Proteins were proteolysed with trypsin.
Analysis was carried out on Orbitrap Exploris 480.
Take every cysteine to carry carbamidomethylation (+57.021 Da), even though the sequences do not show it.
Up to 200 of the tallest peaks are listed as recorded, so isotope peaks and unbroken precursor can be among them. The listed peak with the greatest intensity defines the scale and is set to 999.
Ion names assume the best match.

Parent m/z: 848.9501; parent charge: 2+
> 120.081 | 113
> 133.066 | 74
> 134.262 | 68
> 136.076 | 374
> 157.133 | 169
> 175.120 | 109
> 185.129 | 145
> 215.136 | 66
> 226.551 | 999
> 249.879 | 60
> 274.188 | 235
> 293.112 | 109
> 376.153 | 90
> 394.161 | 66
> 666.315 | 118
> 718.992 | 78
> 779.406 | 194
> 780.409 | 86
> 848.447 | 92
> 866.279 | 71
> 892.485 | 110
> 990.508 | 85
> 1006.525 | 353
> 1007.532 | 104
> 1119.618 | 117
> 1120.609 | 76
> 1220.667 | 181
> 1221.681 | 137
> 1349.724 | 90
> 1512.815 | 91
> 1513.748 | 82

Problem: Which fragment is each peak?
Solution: 136.08 immonium Y; 157.13 a2; 175.12 y1; 185.13 b2; 274.19 y2; 293.11 int(YE); 376.15 int(YET-H2O); 394.16 int(YET); 666.32 y5; 779.41 y6; 780.41 y6+i; 892.49 y7; 1006.53 y8; 1007.53 y8+i; 1119.62 y9; 1220.67 y10; 1349.72 y11

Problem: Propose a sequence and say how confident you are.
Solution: AIYETLNLLNYDVR (near certain, 99%)

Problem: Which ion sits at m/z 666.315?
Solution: The signal at m/z 666.315 corresponds to y5, namely the last 5 residues (NYDVR), charge 1+.